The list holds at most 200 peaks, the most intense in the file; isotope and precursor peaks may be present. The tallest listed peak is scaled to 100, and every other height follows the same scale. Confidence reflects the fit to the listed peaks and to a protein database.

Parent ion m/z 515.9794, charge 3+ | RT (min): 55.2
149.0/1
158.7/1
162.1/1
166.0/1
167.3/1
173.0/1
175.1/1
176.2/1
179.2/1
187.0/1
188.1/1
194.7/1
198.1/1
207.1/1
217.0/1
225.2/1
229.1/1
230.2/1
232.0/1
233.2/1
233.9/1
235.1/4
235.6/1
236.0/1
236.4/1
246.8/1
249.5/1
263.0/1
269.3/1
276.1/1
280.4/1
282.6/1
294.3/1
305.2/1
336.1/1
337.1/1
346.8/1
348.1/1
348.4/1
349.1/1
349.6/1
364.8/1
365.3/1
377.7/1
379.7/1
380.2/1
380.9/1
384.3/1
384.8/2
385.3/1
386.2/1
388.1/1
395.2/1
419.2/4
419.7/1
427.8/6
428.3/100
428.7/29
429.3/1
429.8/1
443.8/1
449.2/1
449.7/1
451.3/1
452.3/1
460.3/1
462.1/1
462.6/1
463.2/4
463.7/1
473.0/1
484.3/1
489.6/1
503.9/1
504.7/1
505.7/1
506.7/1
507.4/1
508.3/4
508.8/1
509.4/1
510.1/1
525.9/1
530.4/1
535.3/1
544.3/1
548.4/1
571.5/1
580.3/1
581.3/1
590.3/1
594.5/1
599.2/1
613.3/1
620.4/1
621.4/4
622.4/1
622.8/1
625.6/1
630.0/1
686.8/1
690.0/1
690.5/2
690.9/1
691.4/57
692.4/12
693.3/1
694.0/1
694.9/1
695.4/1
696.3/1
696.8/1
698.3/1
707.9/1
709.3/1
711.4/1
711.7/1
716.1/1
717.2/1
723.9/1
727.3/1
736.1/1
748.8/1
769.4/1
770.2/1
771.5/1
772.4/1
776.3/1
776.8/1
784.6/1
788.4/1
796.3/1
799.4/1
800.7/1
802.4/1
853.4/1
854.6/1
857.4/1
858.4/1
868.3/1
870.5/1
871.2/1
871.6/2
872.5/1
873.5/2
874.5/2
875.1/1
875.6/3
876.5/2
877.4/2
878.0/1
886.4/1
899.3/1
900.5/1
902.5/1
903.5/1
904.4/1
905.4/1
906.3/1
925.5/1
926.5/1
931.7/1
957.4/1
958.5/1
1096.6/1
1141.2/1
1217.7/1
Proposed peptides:
* [+304.2071]-IASDPHLGK[+304.2071] 0.98
PTMs: a TMTpro tag on the N-terminus and a TMTpro tag on K9
Elemental formula: C57[13C]14H118N14[15N]4O19
Monoisotopic mass: 1544.9172 Da
Error: -0.5 ppm
Bond coverage: 3 of 8
From protein: Elongation factor G (fusA, A0A291QDD4)
Protein positions: 329-337
Organism: Streptomyces formicae
Residues the ladder does not order: I1-D4, P5-H6, G8-K9
Marked peaks: y2 508.3, y3 621.4, y5++ 428.3, b4 691.4, b6++ 463.2, y5-H2O++ 419.2, y3 isotope 622.4, b4 isotope 692.4

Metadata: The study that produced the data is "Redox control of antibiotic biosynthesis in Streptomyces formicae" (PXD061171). The material is from Streptomyces formicae. Experimental condition: material: whole-cell biomass; medium: SFM agar; time: 5 days growth. The peptides come from proteins digested with trypsin. Recorded with CID fragmentation (instrument: Orbitrap Eclipse). Fragment m/z values are accurate only to about 0.5.